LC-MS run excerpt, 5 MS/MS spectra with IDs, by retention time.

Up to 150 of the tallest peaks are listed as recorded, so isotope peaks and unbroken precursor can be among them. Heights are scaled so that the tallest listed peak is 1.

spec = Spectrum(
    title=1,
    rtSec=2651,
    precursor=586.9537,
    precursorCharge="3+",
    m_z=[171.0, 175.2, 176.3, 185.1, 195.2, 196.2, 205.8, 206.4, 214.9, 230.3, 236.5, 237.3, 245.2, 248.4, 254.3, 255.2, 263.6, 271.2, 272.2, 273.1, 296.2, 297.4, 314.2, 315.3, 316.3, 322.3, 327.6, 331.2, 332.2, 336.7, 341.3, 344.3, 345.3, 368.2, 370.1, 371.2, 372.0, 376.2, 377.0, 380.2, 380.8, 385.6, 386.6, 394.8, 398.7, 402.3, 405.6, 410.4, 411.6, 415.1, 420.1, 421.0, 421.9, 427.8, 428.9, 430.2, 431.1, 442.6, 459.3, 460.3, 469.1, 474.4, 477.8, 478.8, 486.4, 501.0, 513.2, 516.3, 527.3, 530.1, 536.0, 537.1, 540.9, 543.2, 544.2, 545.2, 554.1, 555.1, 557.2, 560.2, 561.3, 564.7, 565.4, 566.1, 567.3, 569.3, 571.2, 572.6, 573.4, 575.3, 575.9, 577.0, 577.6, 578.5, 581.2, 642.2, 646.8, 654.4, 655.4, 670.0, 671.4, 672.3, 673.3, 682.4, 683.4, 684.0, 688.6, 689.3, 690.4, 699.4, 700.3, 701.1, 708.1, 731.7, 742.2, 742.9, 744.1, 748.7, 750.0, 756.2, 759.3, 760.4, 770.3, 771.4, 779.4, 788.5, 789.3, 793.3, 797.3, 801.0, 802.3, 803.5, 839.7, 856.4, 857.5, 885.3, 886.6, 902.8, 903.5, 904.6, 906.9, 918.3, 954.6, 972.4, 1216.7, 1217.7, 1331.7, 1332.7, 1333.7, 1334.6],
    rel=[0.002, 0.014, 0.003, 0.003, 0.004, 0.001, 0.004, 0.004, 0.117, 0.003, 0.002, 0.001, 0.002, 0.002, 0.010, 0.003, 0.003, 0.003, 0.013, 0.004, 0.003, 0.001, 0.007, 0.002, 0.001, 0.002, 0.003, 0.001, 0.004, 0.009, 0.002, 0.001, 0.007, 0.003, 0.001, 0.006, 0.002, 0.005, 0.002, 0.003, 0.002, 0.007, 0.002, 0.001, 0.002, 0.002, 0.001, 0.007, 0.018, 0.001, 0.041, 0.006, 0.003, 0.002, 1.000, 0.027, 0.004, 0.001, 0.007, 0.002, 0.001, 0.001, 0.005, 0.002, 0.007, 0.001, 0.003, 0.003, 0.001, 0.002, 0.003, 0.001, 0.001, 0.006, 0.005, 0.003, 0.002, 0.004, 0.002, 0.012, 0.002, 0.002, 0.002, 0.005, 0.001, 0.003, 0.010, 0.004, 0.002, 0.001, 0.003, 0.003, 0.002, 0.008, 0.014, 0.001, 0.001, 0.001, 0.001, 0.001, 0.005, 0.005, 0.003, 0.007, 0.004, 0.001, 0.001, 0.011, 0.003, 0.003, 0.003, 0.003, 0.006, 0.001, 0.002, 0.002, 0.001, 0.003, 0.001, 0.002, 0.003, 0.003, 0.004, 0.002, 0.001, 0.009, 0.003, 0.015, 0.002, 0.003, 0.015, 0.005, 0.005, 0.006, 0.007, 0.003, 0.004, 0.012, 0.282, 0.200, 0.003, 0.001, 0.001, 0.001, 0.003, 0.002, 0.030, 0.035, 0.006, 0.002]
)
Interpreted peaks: 214.9 is y3^2+, 428.9 is y7^2+, 903.5 is b6, 1331.7 is b10, 420.1 is y7-H2O^2+, 904.6 is b6 isotope
Putative peptide: [TMT6plex]-DNETVDPSEDPRR
Est. probability: 0.90
PTMs: a TMT 6/10/11-plex tag on the N-terminus; Precursor error: +0.5 ppm; Matched intensity: 74%; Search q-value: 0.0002; Source protein: Pre-mRNA-splicing factor cef-1 (PAPYR_7033, A0ABQ8UDV5); Residues: 88-100

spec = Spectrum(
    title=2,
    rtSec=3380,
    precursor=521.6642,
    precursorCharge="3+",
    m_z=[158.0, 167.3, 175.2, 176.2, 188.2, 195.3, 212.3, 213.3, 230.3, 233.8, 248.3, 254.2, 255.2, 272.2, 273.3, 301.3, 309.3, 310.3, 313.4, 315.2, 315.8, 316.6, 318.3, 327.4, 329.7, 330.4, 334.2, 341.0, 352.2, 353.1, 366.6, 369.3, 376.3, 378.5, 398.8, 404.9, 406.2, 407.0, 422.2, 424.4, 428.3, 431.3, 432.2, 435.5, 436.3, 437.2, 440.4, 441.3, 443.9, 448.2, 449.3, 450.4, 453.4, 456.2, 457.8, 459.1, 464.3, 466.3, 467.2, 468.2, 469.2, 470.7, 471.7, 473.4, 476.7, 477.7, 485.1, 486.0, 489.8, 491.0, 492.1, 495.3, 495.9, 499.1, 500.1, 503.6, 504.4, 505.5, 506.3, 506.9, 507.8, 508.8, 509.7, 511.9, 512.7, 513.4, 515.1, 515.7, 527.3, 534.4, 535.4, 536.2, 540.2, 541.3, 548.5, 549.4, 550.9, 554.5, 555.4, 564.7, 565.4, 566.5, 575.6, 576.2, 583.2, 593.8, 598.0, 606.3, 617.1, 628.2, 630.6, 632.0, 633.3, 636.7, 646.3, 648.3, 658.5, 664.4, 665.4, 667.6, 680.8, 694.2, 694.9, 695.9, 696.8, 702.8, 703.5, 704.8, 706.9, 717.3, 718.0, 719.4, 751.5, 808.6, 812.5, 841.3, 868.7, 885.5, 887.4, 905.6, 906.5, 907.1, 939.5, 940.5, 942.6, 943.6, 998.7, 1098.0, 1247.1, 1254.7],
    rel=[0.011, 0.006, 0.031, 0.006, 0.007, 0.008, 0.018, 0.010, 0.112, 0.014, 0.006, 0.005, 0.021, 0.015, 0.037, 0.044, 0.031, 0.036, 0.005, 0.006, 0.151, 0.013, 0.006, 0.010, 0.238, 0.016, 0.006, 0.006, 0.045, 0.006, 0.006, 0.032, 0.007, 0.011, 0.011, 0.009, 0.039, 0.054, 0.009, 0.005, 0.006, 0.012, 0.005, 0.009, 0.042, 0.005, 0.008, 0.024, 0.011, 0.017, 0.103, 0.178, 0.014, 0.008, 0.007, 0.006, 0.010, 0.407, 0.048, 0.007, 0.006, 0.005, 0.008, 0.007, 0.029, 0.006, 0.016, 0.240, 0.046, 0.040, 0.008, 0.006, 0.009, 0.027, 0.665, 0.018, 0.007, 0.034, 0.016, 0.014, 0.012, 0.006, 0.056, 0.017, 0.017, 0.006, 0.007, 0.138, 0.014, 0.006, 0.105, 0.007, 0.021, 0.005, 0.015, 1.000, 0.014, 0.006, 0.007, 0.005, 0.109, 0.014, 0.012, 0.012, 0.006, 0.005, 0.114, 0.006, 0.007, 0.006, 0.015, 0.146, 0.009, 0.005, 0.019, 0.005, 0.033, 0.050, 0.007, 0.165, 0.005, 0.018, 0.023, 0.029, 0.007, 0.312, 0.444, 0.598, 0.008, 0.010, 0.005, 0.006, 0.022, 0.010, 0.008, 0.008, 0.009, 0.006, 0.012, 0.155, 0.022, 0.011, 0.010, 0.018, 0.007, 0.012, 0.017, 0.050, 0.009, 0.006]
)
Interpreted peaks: 175.2 is y1, 369.3 is y3, 466.3 is y4, 565.4 is y5, 664.4 is y6, 751.5 is y7, 905.6 is y9, 632.0 is y10^2+, 301.3 is b1, 658.5 is b2, 329.7 is b2^2+, 407.0 is b4^2+, 450.4 is b5^2+, 500.1 is b6^2+, 549.4 is b7^2+, 598.0 is b8^2+, 694.9 is b10^2+, 255.2 is y2-NH3, 352.2 is y3-NH3, 449.3 is y4-NH3, 441.3 is b5-H2O^2+, 273.3 is a1, 515.7 is p-H2O^3+, 353.1 is y3-NH3 isotope, 467.2 is y4 isotope, 566.5 is y5 isotope, 665.4 is y6 isotope, 906.5 is y9 isotope
Putative peptide: [TMT6plex]-AK[TMT6plex]PGSVVPPPR
Est. probability: 0.99
PTMs: a TMT 6/10/11-plex tag on the N-terminus and a TMT 6/10/11-plex tag on K2; Precursor error: -0.1 ppm; Matched intensity: 51%; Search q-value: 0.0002; Source protein: CRE-TAG-53 protein (PAPYR_2922, A0ABQ8UND7); Residues: 83-93

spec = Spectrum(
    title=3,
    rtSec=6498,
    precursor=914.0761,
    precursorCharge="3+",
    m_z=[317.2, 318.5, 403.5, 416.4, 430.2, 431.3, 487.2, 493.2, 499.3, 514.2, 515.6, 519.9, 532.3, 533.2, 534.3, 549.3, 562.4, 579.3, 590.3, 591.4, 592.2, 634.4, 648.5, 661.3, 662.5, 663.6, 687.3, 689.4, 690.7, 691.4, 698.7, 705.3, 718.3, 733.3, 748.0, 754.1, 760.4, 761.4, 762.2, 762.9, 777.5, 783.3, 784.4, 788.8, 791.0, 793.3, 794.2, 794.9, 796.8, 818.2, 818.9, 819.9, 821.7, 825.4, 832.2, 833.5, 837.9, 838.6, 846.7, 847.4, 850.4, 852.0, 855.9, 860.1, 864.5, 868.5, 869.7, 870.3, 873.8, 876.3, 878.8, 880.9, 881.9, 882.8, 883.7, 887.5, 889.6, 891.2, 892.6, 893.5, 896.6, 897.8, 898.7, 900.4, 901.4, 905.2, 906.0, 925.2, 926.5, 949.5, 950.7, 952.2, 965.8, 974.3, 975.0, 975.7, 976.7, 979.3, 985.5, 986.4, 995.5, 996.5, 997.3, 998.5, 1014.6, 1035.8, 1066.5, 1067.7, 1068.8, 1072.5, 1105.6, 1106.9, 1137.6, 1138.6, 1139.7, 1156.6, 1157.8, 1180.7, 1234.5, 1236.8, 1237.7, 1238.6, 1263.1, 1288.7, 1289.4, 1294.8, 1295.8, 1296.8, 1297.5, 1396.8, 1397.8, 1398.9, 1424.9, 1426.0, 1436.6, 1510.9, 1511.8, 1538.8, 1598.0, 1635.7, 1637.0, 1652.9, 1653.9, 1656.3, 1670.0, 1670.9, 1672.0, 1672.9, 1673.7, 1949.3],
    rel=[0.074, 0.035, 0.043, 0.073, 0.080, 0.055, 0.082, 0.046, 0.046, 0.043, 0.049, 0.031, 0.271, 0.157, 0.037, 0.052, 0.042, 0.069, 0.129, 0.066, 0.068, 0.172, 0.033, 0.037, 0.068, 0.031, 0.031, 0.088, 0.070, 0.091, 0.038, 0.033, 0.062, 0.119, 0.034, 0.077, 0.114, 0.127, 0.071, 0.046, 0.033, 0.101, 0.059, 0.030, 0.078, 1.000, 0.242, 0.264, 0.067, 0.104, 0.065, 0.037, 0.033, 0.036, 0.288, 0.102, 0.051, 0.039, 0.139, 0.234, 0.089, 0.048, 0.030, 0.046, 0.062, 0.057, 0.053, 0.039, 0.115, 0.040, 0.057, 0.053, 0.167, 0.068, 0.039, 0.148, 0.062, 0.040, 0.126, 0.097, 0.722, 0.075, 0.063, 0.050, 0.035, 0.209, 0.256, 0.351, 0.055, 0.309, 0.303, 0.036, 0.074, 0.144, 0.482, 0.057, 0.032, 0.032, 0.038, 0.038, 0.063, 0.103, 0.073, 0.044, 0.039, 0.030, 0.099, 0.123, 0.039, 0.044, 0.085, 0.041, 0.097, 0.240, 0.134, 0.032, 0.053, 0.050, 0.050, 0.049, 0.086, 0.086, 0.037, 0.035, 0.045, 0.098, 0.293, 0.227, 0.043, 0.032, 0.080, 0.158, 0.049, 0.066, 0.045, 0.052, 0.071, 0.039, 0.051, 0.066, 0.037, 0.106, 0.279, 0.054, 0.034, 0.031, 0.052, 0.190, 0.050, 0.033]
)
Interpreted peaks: 549.3 is y4, 793.3 is y6, 892.6 is y7, 949.5 is y8, 1105.6 is y10, 1234.5 is y11, 783.3 is b4, 870.3 is b5, 985.5 is b6, 1072.5 is b7, 1635.7 is b12, 818.2 is b12^2+, 846.7 is b13^2+, 896.6 is b14^2+, 925.2 is b15^2+, 974.3 is b16^2+, 532.3 is y4-NH3, 887.5 is b14-H2O^2+, 794.2 is y6 isotope
Putative peptide: [TMT6plex]-TEC[Carbamidomethyl]YSDSTDFAEGVGVPM[Oxidation]C[Carbamidomethyl]TIR
Est. probability: 0.90
PTMs: a TMT 6/10/11-plex tag on the N-terminus, carbamidomethylation on C3, oxidation on M18 and carbamidomethylation on C19; Precursor error: +1.3 ppm; Matched intensity: 27%; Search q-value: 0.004; Source protein: Ubiquitin-activating enzyme E1 1 (PAPYR_214, A0ABQ8UWM5); Residues: 632-653

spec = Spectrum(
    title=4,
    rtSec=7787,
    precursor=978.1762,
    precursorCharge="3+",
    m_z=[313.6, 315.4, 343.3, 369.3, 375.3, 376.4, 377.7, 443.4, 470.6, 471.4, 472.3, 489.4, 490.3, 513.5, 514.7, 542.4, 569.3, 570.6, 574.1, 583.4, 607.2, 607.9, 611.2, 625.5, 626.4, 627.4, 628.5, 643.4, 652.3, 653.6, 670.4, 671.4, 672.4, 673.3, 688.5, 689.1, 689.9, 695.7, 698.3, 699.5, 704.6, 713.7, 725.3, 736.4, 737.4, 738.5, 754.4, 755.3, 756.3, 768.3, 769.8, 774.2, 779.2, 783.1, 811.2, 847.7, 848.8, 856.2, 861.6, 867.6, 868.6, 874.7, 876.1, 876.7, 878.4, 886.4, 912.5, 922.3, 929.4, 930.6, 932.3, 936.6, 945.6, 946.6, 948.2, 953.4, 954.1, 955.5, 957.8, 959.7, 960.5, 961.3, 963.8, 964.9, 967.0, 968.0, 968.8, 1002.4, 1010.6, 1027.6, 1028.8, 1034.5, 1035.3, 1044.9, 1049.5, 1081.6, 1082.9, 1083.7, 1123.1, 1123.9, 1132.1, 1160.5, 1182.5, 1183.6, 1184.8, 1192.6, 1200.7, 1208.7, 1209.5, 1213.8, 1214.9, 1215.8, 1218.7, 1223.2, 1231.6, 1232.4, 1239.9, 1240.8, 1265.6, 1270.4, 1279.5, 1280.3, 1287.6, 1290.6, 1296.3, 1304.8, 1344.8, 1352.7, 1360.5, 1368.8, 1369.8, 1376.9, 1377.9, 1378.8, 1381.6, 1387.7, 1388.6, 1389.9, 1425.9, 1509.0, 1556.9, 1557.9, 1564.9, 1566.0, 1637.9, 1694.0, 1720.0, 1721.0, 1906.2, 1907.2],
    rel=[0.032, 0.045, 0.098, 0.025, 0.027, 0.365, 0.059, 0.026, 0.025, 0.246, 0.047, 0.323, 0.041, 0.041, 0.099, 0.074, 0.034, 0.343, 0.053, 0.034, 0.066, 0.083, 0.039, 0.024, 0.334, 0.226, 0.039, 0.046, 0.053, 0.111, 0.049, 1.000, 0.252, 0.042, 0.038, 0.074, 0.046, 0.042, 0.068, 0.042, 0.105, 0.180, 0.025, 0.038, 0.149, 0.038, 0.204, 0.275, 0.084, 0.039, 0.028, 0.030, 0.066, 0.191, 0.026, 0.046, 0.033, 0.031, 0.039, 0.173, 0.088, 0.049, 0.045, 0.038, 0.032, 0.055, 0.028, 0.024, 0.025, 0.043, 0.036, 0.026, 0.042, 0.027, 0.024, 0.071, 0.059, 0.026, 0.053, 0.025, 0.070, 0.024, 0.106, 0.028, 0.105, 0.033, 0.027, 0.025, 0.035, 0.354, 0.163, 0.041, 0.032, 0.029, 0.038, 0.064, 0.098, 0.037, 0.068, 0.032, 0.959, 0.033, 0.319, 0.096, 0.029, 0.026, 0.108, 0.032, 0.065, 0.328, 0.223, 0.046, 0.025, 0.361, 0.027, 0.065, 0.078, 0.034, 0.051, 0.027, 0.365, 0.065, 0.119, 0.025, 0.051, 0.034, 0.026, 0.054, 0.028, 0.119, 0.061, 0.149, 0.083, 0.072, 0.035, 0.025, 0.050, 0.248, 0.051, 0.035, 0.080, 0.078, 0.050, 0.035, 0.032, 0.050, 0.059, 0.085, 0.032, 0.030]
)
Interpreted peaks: 376.4 is y1, 489.4 is y2, 626.4 is y3, 867.6 is y5, 1027.6 is y6, 514.7 is y6^2+, 1213.8 is y7, 1376.9 is y8, 1564.9 is y10, 783.1 is y10^2+, 1694.0 is y11, 876.1 is y12^2+, 1082.9 is y16^2+, 343.3 is b1, 471.4 is b2, 570.6 is b3, 671.4 is b4, 1081.6 is b8, 1368.8 is b11, 1425.9 is b12, 713.7 is b12^2+, 1556.9 is b13, 1720.0 is b14, 1279.5 is b20^2+, 737.4 is y4-NH3, 653.6 is b4-H2O, 704.6 is b12-H2O^2+, 443.4 is a2, 754.4 is y4 or y9^2+, 1182.5 is y18^2+ or b9, 472.3 is b2 isotope, 490.3 is y2 isotope, 672.4 is b4 isotope, 738.5 is y4-NH3 isotope, 868.6 is y5 isotope, 1028.8 is y6 isotope, 1214.9 is y7 isotope, 1369.8 is b11 isotope, 1377.9 is y8 isotope, 1557.9 is b13 isotope, 1566.0 is y10 isotope
Putative peptide: [TMT6plex]-LQVTPPDTTGEGMYWC[Carbamidomethyl]LQHLK[TMT6plex]
Est. probability: 0.99
PTMs: a TMT 6/10/11-plex tag on the N-terminus, carbamidomethylation on C16 and a TMT 6/10/11-plex tag on K21; Precursor error: +1.3 ppm; Matched intensity: 52%; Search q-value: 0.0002; Source protein: DNA-directed RNA polymerase subunit (PAPYR_1199, A0ABQ8UWU1); Residues: 1232-1252

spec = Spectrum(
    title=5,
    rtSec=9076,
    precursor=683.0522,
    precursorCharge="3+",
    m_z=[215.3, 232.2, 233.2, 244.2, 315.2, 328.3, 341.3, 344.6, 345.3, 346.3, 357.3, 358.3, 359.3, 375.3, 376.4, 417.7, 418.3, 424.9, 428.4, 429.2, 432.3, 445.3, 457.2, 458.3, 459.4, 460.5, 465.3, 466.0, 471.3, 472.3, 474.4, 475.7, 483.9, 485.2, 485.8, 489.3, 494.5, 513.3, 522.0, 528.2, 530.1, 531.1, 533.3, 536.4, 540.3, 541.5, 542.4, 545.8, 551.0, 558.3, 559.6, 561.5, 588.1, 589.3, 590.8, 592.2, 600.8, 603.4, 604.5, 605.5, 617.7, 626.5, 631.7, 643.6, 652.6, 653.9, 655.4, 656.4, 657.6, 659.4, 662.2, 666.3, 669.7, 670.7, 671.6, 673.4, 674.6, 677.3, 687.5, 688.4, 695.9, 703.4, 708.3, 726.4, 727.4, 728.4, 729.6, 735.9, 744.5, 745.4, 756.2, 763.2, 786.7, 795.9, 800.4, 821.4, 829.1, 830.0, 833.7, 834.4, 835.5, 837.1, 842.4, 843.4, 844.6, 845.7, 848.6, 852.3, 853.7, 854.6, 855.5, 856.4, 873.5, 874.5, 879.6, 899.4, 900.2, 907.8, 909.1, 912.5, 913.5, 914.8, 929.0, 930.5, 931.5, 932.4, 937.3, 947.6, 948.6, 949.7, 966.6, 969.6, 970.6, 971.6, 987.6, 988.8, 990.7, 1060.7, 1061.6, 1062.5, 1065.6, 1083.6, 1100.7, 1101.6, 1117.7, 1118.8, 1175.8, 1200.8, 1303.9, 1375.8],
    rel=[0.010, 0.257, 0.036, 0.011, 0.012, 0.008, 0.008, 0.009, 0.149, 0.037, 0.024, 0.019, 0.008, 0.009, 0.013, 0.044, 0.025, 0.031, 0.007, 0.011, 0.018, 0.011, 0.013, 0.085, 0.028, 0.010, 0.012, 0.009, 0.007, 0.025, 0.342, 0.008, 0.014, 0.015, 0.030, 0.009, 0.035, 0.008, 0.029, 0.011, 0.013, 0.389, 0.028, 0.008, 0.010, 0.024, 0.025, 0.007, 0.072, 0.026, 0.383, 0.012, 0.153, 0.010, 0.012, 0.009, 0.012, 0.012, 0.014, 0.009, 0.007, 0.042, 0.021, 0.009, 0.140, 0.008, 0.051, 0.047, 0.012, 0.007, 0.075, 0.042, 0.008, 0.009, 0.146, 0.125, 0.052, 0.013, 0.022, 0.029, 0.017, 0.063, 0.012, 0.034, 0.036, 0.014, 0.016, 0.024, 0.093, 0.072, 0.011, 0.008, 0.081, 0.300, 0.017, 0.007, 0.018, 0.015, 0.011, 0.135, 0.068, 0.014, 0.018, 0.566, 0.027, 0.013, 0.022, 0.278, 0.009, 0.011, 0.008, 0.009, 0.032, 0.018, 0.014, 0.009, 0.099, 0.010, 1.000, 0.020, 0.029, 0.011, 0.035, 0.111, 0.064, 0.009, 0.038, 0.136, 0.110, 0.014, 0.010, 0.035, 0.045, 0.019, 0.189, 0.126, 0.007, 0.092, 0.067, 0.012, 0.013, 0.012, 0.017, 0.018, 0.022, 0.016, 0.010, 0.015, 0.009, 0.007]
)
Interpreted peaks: 232.2 is y2, 345.3 is y3, 458.3 is y4, 673.4 is y6, 744.5 is y7, 873.5 is y8, 930.5 is y9, 987.6 is y10, 494.5 is y10^2+, 558.3 is b3, 687.5 is b4, 834.4 is b5, 947.6 is b6, 474.4 is b6^2+, 1060.7 is b7, 531.1 is b7^2+, 1117.7 is b8, 559.6 is b8^2+, 588.1 is b9^2+, 652.6 is b10^2+, 795.9 is b13^2+, 852.3 is b14^2+, 655.4 is y6-H2O, 726.4 is y7-H2O, 727.4 is y7-NH3, 913.5 is y9-NH3, 786.7 is b13-H2O^2+, 843.4 is b14-H2O^2+, 459.4 is y4 isotope, 674.6 is y6 isotope, 728.4 is y7-NH3 isotope, 835.5 is b5 isotope, 874.5 is y8 isotope, 931.5 is y9 isotope, 988.8 is y10 isotope, 1061.6 is b7 isotope, 1118.8 is b8 isotope
Putative peptide: [TMT6plex]-QSLEFLLGGEANTILGR
Est. probability: 0.99
PTMs: a TMT 6/10/11-plex tag on the N-terminus; Precursor error: +1.7 ppm; Matched intensity: 59%; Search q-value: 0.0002; Source protein: Ankyrin repeat protein (PAPYR_10338, A0ABQ8U654); Residues: 1636-1652

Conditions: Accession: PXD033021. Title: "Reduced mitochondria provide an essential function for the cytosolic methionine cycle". The sample material stems from Paratrimastix pyriformis. The peptides come from proteins digested with trypsin. How were the spectra acquired? On Orbitrap Fusion, using CID. Fragment m/z values are accurate only to about 0.5.